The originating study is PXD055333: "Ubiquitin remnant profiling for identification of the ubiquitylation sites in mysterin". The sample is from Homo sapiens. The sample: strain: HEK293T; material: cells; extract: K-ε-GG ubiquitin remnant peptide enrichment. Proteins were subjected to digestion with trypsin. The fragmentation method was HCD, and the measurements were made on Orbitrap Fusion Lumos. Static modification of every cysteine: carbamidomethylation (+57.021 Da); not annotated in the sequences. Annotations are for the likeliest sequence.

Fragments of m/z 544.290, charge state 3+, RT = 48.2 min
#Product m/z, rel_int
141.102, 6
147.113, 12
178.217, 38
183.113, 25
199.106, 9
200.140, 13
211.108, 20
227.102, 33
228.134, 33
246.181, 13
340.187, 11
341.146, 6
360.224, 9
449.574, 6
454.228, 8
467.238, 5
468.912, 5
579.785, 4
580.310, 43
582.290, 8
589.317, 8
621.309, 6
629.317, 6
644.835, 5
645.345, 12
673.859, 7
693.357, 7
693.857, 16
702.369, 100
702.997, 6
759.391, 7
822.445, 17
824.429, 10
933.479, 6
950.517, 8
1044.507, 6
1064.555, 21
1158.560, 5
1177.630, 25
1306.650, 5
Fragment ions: 147.113 y1 +K, 246.181 y2 +V, 360.224 y3 +N, 580.310 y5 +GY, 822.445 y6 +K(gg), 950.517 y7 +Q, 1064.555 y8 +N, 1177.630 y9 +L, 589.317 y9^2, 702.369 y11^2 +PE, 759.391 y12^2 +N, 228.134 b2 +IN, 454.228 b4 +PE, 933.479 y7-NH3, 467.238 y7-NH3^2, 644.835 y10-H2O^2, 693.857 y11-NH3^2, 211.108 b2-NH3, 200.140 a2, 199.106 int PE-CO, 227.102 int PE, 340.187 int PEL, 341.146 int NPE, 582.290 int PELNQ, 824.429 int PELNQK(gg)
ID: INPELNQK(gg)GYNVK - very strong, 99%
Formula: C71H115N21O23
Explained intensity: 76%
Bond coverage: 10 of 12
Protein's organism: Homo sapiens
Observed mass: 1629.848 Da